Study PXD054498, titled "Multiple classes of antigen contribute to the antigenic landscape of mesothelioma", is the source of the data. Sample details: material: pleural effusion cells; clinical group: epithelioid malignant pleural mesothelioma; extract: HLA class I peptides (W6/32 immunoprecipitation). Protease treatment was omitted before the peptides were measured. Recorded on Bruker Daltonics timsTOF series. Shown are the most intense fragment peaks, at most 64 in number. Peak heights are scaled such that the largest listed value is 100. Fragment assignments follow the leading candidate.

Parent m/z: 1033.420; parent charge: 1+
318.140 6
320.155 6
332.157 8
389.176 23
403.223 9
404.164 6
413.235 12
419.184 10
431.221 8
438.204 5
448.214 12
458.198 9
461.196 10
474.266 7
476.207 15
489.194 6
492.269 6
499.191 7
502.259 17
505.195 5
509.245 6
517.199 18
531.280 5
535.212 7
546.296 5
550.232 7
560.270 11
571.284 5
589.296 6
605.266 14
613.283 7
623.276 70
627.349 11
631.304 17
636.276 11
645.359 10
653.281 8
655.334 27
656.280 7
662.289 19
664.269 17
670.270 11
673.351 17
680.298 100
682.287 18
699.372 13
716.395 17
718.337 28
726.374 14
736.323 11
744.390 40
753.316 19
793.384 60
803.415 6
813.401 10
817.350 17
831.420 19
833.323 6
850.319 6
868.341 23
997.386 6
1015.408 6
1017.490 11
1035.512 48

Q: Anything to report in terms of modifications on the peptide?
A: Negative.

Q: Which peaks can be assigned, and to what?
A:
m/z 670.270: y7
m/z 817.350: y8 +F
m/z 535.212: b6
m/z 682.287: b7 +F
m/z 753.316: b8 +A
m/z 868.341: b9 +D
m/z 517.199: b6-H2O
m/z 664.269: b7-H2O
m/z 850.319: b9-H2O
m/z 1015.408: parent-H2O

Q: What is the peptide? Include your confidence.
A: ESFGGGFADF
How sure: confident, 99%

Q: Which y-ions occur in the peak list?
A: y7 and y8.

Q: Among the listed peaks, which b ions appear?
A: b6, b7, b8 and b9.

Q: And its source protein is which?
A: Epidermal growth factor receptor substrate 15 (EPS15, P42566), residues 718 to 727.

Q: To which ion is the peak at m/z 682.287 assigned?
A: It is b7 at m/z 682.287: the first 7 residues (ESFGGGF), charge 1+.